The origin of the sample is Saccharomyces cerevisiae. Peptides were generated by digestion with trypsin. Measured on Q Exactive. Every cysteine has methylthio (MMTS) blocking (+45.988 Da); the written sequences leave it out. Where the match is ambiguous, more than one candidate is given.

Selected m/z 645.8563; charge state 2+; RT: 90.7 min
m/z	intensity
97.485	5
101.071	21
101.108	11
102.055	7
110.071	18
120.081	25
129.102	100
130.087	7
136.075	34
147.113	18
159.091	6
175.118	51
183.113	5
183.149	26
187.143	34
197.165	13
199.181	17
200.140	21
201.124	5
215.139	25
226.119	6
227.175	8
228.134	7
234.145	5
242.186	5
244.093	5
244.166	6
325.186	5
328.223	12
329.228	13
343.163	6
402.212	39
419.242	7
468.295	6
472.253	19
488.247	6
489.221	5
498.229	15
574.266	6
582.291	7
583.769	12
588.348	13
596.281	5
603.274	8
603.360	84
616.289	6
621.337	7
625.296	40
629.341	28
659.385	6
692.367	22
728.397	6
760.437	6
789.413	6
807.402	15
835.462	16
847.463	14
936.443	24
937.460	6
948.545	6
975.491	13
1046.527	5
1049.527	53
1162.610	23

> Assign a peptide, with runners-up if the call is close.
* KLLEDAGFIER	firm

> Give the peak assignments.
a(1) = 101.108, immonium E = 102.055, immonium F = 120.081, y(1) = 175.118, b(2) = 242.186, int(DAG) = 244.093, y(5) = 621.337, y(6) = 692.367, y(7) = 807.402, y(8) = 936.443, y(9) = 1049.527, y(10) = 1162.610

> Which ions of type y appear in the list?
y1, y5, y6, y7, y8, y9 and y10.

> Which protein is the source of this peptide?
SEC14 cytosolic factor (SEC14, P24280), residues 42 to 52.